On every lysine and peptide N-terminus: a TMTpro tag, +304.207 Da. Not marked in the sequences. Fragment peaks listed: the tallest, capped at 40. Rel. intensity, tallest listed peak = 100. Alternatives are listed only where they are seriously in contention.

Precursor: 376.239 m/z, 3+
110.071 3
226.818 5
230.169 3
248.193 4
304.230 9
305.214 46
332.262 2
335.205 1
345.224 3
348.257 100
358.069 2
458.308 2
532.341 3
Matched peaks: 345.224 y3; 458.308 y4; 532.341 b2; 335.205 b3^2; 110.071 immonium H; 305.214 cleaved tag
Sequences that fit: {"INHLAVR": 0.90}
PTMs: only the fixed ones
Chemical formula: C44[13C]7H88N14[15N]2O12
Matched intensity: 32%
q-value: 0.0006
Observed mass: 1125.695 Da
Order taken from the database: I1-N2, A5-R7

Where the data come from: Proteins were digested with trypsin. The instrument was Orbitrap Fusion Lumos.